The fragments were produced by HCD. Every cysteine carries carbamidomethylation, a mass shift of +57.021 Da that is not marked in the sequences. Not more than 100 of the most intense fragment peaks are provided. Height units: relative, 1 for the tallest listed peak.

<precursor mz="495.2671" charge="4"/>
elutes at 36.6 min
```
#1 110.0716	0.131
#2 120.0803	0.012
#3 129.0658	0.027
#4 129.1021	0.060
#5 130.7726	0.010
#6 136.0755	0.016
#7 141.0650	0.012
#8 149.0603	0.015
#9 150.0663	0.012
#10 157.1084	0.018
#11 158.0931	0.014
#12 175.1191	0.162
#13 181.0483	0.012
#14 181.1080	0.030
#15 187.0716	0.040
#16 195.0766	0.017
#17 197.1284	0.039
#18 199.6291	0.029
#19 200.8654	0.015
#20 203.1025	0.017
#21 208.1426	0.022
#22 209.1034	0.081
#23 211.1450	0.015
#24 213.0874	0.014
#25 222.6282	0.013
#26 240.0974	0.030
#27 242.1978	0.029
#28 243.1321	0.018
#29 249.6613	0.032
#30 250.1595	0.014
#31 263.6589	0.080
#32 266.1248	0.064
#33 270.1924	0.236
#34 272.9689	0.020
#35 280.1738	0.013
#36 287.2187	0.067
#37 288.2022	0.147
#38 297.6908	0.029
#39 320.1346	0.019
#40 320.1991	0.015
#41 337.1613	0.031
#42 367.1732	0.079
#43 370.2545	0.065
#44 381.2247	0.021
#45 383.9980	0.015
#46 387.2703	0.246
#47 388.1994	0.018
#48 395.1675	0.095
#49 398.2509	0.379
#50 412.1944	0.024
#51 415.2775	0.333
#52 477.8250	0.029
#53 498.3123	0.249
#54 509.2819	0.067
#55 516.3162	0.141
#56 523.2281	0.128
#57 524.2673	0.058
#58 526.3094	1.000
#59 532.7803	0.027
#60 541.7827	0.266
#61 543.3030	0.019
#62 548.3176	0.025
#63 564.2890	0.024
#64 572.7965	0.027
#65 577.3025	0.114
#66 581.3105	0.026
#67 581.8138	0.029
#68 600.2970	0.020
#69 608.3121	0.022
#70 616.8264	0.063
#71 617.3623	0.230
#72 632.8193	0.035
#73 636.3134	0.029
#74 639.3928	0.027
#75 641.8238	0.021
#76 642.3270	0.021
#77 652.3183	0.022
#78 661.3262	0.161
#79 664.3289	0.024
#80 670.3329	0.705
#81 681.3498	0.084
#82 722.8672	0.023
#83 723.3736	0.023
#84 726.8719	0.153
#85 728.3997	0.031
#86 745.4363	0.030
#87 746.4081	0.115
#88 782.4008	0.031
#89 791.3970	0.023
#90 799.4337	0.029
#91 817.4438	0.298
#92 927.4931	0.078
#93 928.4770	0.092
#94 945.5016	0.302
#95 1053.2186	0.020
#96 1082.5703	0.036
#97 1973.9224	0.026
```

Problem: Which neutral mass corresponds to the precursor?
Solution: With 1.00728 as the proton mass, (m/z − 1.00728) × 4 = 1977.039 Da.

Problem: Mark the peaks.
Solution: y1 = 175.1191 | y2 = 288.2022 | y3 = 387.2703 | y4 = 516.3162 | y5 = 617.3623 | y6 = 746.4081 | y7 = 817.4438 | y8 = 945.5016 | y9^2+ = 541.7827 | y10^2+ = 577.3025 | y11^2+ = 641.8238 | y12^2+ = 670.3329 | y13^2+ = 726.8719 | b2 = 270.1924 | b3 = 398.2509 | b3^2+ = 199.6291 | b4 = 526.3094 | b4^2+ = 263.6589 | b5 = 639.3928 | b5^2+ = 320.1991 | b10^2+ = 581.3105 | b11^2+ = 616.8264 | b12^2+ = 681.3498 | b15^3+ = 564.2890 | y1-18 = 157.1084 | y1-17 = 158.0931 | y6-18 = 728.3997 | y7-18 = 799.4337 | y8-18 = 927.4931 | y8-17 = 928.4770 | y9-18^2+ = 532.7803 | y11-18^2+ = 632.8193 | y12-18^2+ = 661.3262 | b3-17 = 381.2247 | b4-17 = 509.2819 | b10-17^2+ = 572.7965 | b11-17^2+ = 608.3121 | b13-18^2+ = 722.8672 | a2 = 242.1978 | a3 = 370.2545 | a4 = 498.3123 | internal-AH-28 = 181.1080 | internal-GE = 187.0716 | internal-AH = 209.1034 | internal-HQ = 266.1248 | internal-AHQ = 337.1613 | internal-GEAH = 395.1675 | imm(H) = 110.0716 | b10^2+ M+1 = 581.8138 | y11^2+ M+1 = 642.3270 | b13-18^2+ M+1 = 723.3736

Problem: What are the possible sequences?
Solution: RLQQLGEAHQAETEVLR
Confidence in the match: secure, 99%

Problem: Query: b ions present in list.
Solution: b2, b3, b4, b5, b10, b11, b12 and b15.

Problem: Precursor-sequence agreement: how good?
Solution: Theory gives m/z 495.2671; the error is then +0.1 ppm.